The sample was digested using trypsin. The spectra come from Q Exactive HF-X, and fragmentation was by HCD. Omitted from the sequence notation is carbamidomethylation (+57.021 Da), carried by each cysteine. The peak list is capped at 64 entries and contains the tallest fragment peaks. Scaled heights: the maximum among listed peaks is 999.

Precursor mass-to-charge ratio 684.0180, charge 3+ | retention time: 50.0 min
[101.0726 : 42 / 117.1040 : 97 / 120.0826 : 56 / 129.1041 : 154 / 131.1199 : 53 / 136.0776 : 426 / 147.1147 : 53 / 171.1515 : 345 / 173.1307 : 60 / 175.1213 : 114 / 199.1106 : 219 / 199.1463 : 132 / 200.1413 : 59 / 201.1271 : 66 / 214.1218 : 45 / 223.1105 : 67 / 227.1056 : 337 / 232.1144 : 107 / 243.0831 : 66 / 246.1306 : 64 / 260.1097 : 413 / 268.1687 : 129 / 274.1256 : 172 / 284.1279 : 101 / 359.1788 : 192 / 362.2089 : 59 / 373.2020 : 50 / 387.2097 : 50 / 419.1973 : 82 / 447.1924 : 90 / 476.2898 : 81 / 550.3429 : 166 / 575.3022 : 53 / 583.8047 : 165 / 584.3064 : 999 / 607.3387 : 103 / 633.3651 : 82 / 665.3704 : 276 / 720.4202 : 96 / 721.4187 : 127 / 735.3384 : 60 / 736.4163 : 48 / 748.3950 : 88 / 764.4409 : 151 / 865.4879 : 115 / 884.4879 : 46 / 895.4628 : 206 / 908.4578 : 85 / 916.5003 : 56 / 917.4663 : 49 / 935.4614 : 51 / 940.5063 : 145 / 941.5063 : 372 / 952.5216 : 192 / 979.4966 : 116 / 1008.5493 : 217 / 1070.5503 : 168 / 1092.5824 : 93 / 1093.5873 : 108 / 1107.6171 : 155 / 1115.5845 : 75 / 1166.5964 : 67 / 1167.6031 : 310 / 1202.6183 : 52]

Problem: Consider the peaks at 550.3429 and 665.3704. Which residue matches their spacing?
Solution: Subtraction gives 115.0275, which matches the residue mass of aspartate (D) (115.0269).

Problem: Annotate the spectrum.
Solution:
* 175.1213 = y1
* 550.3429 = y4
* 665.3704 = y5
* 764.4409 = y6
* 865.4879 = y7
* 952.5216 = y8
* 1115.5845 = y9
* 1202.6183 = y10
* 735.3384 = b6
* 935.4614 = b8
* 101.0726 = Imm-Q
* 136.0776 = Imm-Y

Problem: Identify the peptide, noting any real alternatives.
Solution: YKEADQLSYSTVDYLVR
Probability correct: 99%

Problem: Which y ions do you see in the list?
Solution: y1, y4, y5, y6, y7, y8, y9 and y10.

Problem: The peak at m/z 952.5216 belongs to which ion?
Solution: m/z 952.5216, ion y8, the last 8 residues (STVDYLVR), charge 1+.